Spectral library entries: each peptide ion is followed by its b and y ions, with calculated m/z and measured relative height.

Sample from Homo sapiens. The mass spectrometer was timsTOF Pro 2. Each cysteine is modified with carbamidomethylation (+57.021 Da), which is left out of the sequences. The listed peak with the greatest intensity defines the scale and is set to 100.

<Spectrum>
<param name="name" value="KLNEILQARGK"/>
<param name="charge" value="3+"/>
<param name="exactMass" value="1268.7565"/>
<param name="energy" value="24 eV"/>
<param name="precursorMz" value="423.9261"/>
<moz>360.235 431.272 457.775 485.272 514.796 559.331 571.338 598.356 672.415 711.440 785.499 914.542</moz>
<ab>24 85 26 72 81 49 47 100 84 69 26 35</ab>
<assignment>"y3" "y4" "y8^2" "b4" "y9^2" "y5" "y10^2" "b5" "y6" "b6" "y7" "y8"</assignment>
</Spectrum>

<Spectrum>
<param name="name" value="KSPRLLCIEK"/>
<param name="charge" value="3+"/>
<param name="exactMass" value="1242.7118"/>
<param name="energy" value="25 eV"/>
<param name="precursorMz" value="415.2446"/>
<moz>389.239 428.247 469.288 514.800 549.270 558.316 662.354 695.456 775.438 855.487 968.571</moz>
<ab>27 30 15 84 17 100 31 11 21 12 13</ab>
<assignment>"y3" "b7^2" "b4" "y8^2" "y4" "y9^2" "y5" "b6" "y6" "b7" "b8"</assignment>
</Spectrum>

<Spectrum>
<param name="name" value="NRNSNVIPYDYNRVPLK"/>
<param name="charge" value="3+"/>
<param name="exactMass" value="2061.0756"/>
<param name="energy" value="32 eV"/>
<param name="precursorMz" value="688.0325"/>
<moz>293.638 343.172 357.250 363.735 385.194 399.714 445.266 448.241 529.773 584.311 586.269 587.286 612.419 632.838 685.338 689.380 726.462 798.422 803.890 853.424 889.525 896.473 958.492 1004.552 1167.616 1173.565 1264.668 1377.753 1450.671</moz>
<ab>22 23 16 26 20 21 24 25 26 30 54 13 16 48 100 27 17 36 33 44 19 17 21 11 12 8 25 26 9</ab>
<assignment>"b5^2" "b6^2" "y3" "y6^2" "b3" "b7^2" "y7^2" "b8^2" "b9^2" "y9^2" "b5" "b10^2" "y5" "y10^2" "b6" "y11^2" "y6" "b7" "b13^2" "b14^2" "y7" "y15^2" "b16^2" "y8" "y9" "b10" "y10" "y11" "b12"</assignment>
</Spectrum>

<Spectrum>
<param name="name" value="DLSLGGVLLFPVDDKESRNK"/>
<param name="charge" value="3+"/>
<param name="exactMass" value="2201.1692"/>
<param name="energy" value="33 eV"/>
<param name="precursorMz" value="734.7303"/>
<moz>229.118 316.150 486.256 496.244 543.277 594.304 633.331 642.346 724.381 780.923 830.457 858.968 868.514 876.453 887.478 893.467 944.020 987.536 1090.549 1187.601</moz>
<ab>37 48 36 42 40 38 8 19 67 37 18 26 27 20 100 22 39 74 37 23</ab>
<assignment>"b2" "b3" "b5" "y8^2" "b6" "y10^2" "y5" "b7" "y12^2" "y13^2" "y14^2" "y15^2" "b9" "y7" "y16^2" "b17^2" "y17^2" "y18^2" "y9" "y10"</assignment>
</Spectrum>

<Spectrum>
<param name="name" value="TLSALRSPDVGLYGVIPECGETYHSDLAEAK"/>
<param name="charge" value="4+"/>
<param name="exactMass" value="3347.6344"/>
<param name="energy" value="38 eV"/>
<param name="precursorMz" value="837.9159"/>
<moz>302.171 347.193 373.208 517.251 531.314 549.301 605.843 642.393 660.807 687.375 715.886 729.425 733.373 740.822 765.420 805.344 821.962 853.870 870.432 870.488 910.412 941.505 959.946 988.457 1033.495 1040.573 1069.989 1097.595 1134.543 1155.041 1210.679 1262.089 1373.742 1430.764 1642.916</moz>
<ab>11 12 23 22 20 36 21 16 45 38 24 11 56 6 34 26 29 100 26 19 35 18 24 31 10 13 34 31 9 22 23 36 6 17 12</ab>
<assignment>"b3" "y3" "b4" "y9^2" "y5" "b11^2" "b12^2" "b6" "y12^2" "b13^2" "b14^2" "b7" "y7" "y13^2" "b15^2" "y14^2" "b16^2" "y15^2" "y8" "b17^2" "y16^2" "b9" "y17^2" "y18^2" "y9" "b10" "y19^2" "b11" "y10" "y21^2" "b12" "y23^2" "b13" "b14" "b16"</assignment>
</Spectrum>

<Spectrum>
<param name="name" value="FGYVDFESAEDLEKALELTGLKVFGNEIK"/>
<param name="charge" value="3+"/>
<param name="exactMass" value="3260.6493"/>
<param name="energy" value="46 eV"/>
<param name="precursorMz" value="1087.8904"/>
<moz>368.160 582.256 603.348 806.441 858.367 1001.583 1079.515 1104.641 1202.652 1205.689 1318.773 1340.708</moz>
<ab>100 32 49 27 32 43 25 27 40 26 23 29</ab>
<assignment>"b3" "b5" "y11^2" "y7" "b7" "y18^2" "b19^2" "y10" "y22^2" "y11" "y12" "y24^2"</assignment>
</Spectrum>

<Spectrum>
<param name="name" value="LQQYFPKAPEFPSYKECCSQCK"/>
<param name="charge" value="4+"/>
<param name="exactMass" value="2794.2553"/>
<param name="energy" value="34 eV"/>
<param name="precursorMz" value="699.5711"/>
<moz>242.150 370.208 421.651 488.766 522.234 533.272 550.220 680.340 682.265 723.794 797.328 842.295 910.376 912.970 945.895 971.338 976.525 1009.942 1057.506 1058.469 1099.433 1132.003 1349.528 1446.581</moz>
<ab>71 51 64 100 39 57 49 97 32 93 70 24 40 60 58 56 75 68 33 70 48 65 41 7</ab>
<assignment>"b2" "b3" "y6^2" "b8^2" "y4" "b4" "y8^2" "b5" "y5" "y11^2" "y12^2" "y6" "y14^2" "b15^2" "y15^2" "y7" "b8" "y16^2" "b17^2" "y17^2" "y8" "y18^2" "y10" "y11"</assignment>
</Spectrum>

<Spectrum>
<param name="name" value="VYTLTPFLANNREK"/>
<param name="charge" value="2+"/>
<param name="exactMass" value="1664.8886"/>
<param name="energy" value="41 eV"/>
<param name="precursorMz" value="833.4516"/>
<moz>263.139 364.187 432.257 477.271 578.318 660.342 731.379 822.440 844.464 935.524 991.532 1088.585 1189.632 1302.716 1403.764</moz>
<ab>58 55 52 35 66 39 98 25 67 42 37 100 48 22 23</ab>
<assignment>"b2" "b3" "y3" "b4" "b5" "y5" "y6" "b7" "y7" "b8" "y8" "y9" "y10" "y11" "y12"</assignment>
</Spectrum>

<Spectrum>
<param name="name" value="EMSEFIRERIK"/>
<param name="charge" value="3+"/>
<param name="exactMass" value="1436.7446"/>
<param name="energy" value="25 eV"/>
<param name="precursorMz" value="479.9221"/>
<moz>260.197 351.224 407.767 481.301 545.341 545.822 589.338 589.785 646.327 654.858 893.419</moz>
<ab>12 19 36 18 28 25 100 17 20 31 3</ab>
<assignment>"y2" "y5^2" "y6^2" "y7^2" "y4" "y8^2" "y9^2" "b9^2" "b10^2" "y10^2" "b7"</assignment>
</Spectrum>

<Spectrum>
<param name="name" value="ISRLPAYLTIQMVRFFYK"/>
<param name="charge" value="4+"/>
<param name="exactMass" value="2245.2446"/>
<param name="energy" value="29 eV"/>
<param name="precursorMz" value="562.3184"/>
<moz>310.176 357.224 401.235 457.245 470.309 495.765 559.794 604.313 616.336 638.398 666.860 723.402 801.462 804.934 859.482 914.546 990.523 1015.594 1023.572 1118.582 1231.666</moz>
<ab>31 50 35 35 29 54 57 38 43 66 49 100 65 35 31 26 37 17 15 35 13</ab>
<assignment>"y2" "b3" "b7^2" "y3" "b4" "y7^2" "y8^2" "y4" "y9^2" "b6" "y10^2" "y11^2" "b7" "y12^2" "y6" "b8" "y7" "b9" "y16^2" "y8" "y9"</assignment>
</Spectrum>

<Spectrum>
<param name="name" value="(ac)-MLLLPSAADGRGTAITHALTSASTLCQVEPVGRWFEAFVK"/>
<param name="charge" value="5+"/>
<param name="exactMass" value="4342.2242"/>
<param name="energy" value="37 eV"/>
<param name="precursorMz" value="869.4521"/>
<moz>287.142 400.226 513.311 668.364 732.885 782.420 926.464 954.496 1077.046 1263.146</moz>
<ab>48 88 73 100 53 60 61 71 52 16</ab>
<assignment>"b2" "b3" "b4" "y11^2" "y12^2" "y13^2" "y15^2" "b9" "y18^2" "y22^2"</assignment>
</Spectrum>

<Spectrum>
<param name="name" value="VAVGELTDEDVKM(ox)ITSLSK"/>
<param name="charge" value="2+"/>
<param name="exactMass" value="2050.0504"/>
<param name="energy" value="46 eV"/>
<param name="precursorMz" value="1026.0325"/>
<moz>434.261 535.309 569.329 785.404 923.523 1022.591 1029.474 1128.542 1266.661 1381.688 1482.736</moz>
<ab>23 33 91 100 47 24 41 77 56 44 41</ab>
<assignment>"y4" "y5" "b6" "b8" "y8" "y9" "b10" "b11" "y11" "y12" "y13"</assignment>
</Spectrum>